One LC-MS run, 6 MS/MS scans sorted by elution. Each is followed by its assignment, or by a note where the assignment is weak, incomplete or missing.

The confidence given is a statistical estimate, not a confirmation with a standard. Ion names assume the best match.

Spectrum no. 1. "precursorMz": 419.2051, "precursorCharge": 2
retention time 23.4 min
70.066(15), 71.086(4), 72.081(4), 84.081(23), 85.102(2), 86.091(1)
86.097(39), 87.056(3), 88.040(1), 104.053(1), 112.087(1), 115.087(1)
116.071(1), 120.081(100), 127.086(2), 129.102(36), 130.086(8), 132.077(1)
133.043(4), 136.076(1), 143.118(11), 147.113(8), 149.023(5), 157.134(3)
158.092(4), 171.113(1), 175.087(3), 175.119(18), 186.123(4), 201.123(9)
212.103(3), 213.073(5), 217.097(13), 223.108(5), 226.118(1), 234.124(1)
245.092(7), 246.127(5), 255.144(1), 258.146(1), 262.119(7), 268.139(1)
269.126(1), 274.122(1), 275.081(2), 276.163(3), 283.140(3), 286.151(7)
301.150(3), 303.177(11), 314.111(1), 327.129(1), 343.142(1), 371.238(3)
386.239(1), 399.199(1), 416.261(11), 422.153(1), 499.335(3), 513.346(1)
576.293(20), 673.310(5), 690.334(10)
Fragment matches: 175.119 = y1 +R | 416.261 = y4 +GAL | 576.293 = y5 +C(cam) | 690.334 = y6 +N | 262.119 = b2 +FN | 422.153 = b3 +C(cam) | 158.092 = y1-NH3 | 673.310 = y6-NH3 | 245.092 = b2-NH3 | 234.124 = a2 | 275.081 = int. NC(cam) | 86.097 = imm L/I | 87.056 = imm N | 112.087 = imm R-NH3 | 120.081 = imm F | 133.043 = imm C(cam)
Assignment: FNC(cam)GALR [0.60]

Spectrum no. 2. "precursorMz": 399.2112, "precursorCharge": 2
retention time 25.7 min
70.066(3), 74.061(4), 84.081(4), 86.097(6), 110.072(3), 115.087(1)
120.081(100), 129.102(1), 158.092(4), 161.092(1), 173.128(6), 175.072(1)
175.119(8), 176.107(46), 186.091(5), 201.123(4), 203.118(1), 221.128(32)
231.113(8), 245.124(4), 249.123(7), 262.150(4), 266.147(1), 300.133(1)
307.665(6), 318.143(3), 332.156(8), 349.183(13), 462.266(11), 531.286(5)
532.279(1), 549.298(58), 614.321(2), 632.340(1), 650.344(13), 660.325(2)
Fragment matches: 175.119 = y1 +R | 262.150 = y2 +S | 349.183 = y3 +S | 462.266 = y4 +L | 549.298 = y5 +S | 650.344 = y6 +T | 249.123 = b2 +FT | 158.092 = y1-NH3 | 245.124 = y2-NH3 | 332.156 = y3-NH3 | 531.286 = y5-H2O | 266.147 = y5-H2O 2+ | 632.340 = y6-H2O | 231.113 = b2-H2O | 318.143 = b3-H2O | 221.128 = a2 | 173.128 = int. SL-CO | 175.072 = int. SS | 201.123 = int. SL | 74.061 = imm T | 86.097 = imm L/I | 120.081 = imm F
Assignment: FTSLSSR [0.99]
Monoisotopic mass: 796.4079 Da
Error: -0.1 ppm
Protein match: Actin-interacting protein 1 (DPMN_067176, A0A9D4BL51)
Residues: 391-397
Order not shown by the fragments: none

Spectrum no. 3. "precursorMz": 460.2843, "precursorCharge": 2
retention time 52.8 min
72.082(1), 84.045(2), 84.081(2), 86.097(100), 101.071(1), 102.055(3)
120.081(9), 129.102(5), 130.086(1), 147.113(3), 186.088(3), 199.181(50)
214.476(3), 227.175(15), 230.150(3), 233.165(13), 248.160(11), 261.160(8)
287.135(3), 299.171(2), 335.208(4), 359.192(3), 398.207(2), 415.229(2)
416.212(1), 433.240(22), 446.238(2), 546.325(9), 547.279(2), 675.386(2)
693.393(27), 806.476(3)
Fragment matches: 147.113 = y1 +K | 248.160 = y2 +T | 433.240 = y4 +GQ | 546.325 = y5 +I | 693.393 = y6 +F | 806.476 = y7 +I | 227.175 = b2 +II | 129.102 = y1-H2O | 130.086 = y1-NH3 | 230.150 = y2-H2O | 359.192 = y3-NH3 | 415.229 = y4-H2O | 416.212 = y4-NH3 | 675.386 = y6-H2O | 199.181 = a2 | 186.088 = int. GQ | 233.165 = int. IF-CO | 261.160 = int. IF | 287.135 = int. GQT | 299.171 = int. IGQ | 446.238 = int. FIGQ | 84.045 = imm Q-NH3 | 84.081 = imm K-NH3 | 86.097 = imm L/I | 101.071 = imm Q | 120.081 = imm F
Assignment: IIFIGQTK [0.80]; or LIFIGQTK [0.15]

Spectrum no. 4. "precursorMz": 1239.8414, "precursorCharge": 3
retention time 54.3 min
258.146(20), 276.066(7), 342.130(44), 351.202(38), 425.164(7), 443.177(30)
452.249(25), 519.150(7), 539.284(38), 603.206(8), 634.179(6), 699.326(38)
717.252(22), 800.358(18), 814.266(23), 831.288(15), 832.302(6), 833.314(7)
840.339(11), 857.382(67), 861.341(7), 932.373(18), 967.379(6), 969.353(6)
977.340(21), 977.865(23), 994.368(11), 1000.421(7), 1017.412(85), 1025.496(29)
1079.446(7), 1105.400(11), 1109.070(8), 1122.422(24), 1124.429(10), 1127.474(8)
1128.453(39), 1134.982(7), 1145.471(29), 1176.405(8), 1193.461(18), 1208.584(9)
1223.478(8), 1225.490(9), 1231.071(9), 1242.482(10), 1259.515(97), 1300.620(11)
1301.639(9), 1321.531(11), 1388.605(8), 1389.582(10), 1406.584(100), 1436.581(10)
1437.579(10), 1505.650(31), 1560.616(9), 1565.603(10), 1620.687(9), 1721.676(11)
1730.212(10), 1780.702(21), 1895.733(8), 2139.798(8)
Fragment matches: no ion series assigned
Assignment: unidentified

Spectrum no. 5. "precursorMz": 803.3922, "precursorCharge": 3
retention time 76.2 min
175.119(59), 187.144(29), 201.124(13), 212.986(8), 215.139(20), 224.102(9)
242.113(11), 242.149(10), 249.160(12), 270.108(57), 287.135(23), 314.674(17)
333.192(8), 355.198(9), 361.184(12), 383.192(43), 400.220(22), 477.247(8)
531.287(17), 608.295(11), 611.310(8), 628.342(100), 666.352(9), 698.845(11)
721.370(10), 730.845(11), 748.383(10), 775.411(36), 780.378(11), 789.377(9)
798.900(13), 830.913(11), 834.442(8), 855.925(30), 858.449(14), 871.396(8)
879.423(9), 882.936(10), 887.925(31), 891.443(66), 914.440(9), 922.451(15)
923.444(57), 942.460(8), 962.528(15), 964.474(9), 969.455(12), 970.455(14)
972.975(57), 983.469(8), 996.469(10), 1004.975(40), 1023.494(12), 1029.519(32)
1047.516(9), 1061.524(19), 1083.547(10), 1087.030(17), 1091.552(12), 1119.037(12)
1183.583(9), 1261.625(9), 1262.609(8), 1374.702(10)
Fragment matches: no ion series assigned
Assignment: none found

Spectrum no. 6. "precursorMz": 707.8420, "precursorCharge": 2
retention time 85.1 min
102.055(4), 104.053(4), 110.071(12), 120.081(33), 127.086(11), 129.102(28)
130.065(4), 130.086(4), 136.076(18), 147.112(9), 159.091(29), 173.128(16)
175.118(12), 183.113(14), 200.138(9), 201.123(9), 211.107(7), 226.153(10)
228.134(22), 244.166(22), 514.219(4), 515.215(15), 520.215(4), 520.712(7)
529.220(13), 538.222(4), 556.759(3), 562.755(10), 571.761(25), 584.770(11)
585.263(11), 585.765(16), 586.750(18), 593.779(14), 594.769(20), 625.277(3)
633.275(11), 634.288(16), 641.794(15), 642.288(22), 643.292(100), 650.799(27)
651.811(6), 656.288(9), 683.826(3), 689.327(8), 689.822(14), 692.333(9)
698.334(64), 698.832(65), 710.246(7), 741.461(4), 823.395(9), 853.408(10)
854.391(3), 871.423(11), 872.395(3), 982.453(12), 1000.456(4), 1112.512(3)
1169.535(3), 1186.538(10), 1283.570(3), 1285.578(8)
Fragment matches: no ion series assigned
Assignment: unassigned

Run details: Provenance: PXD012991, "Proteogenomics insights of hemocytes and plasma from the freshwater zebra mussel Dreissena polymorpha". Taxon: Dreissena polymorpha. Protease: trypsin. MS used: Q Exactive.